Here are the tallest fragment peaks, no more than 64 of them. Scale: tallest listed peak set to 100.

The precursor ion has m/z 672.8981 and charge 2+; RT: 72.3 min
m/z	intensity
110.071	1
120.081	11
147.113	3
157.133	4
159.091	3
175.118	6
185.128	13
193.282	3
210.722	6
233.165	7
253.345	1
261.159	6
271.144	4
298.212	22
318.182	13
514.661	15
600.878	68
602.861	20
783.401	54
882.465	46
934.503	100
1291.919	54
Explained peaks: 934.503 y(9) | 298.212 b(3) | 185.128 b(2) | 318.182 int AVF | 120.081 immonium F | 261.159 y(2) | 157.133 a(2) | 147.113 y(1)
Match: ALLLPTAVFSANK
Estimated probability: 90%
Modifications: none
Formula: C63H105N15O17
Calculated mass: 1343.7813 Da
Share of listed intensity explained: 37%
Bond coverage: 5 of 12
Protein: Protein arginine N-methyltransferase (CHLRE_03g176550v5, A0A2K3DXG2)
Organism: Chlamydomonas reinhardtii
Measured neutral mass: 1343.782 Da
Residues the ladder does not order: A1-L2, P5-A11

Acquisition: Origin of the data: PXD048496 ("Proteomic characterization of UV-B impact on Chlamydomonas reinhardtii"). The sample was obtained from Chlamydomonas reinhardtii. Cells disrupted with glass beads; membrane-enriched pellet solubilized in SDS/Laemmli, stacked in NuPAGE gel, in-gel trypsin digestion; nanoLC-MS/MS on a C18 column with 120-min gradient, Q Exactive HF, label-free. Recorded for this sample: material: cells, membrane-enriched pellet; treatment: control (UV-B blocked); time: 16 h; medium: High Salt Medium. Protease used: trypsin. The mass spectrometer was Q Exactive HF.